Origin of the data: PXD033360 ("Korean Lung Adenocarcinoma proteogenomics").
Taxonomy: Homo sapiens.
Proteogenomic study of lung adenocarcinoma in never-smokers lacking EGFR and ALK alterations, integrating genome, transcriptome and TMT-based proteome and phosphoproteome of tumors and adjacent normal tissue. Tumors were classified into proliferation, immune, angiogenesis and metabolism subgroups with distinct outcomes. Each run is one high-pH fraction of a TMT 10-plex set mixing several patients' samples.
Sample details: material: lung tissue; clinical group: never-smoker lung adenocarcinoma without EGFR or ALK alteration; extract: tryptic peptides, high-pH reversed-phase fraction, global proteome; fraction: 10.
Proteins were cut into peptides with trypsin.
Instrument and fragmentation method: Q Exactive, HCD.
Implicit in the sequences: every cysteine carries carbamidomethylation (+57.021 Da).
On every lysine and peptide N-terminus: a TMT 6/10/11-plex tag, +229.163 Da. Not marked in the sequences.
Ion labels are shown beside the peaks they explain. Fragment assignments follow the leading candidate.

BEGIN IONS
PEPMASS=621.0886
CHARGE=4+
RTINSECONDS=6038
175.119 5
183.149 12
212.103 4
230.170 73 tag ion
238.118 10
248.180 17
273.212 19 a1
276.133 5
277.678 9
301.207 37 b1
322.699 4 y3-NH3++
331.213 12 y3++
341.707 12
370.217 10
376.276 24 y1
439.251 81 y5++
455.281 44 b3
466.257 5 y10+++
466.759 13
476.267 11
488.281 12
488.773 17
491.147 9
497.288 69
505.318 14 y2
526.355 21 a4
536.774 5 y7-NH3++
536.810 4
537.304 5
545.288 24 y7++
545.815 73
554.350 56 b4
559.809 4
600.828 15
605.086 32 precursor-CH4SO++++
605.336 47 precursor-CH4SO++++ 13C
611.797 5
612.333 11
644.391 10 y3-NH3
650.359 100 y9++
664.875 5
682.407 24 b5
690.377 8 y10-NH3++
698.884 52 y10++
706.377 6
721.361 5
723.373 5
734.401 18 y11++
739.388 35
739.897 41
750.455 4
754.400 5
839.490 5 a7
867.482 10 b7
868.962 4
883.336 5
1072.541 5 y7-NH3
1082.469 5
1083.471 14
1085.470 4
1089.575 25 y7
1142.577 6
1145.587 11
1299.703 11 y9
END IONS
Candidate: APGVQGQM(+15.99)APPLPDSEREK
Conf.: 0.90
PTMs: oxidation on M8
Chemical formula: C101[13C]8H179N27[15N]2O34S
Calculated monoisotopic mass: 2480.3099 Da
Explained intensity: 61%
Cleavages seen: 13 of 18
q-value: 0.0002
From protein: Solute carrier family 38 member 10 (SLC38A10, Q9HBR0)
Position in protein: 531-549
Taxon: Homo sapiens
Observed mass: 2480.325 Da
Order taken from the database: P2-G3, G6-Q7, P11-L12, P13-D14, S15-E16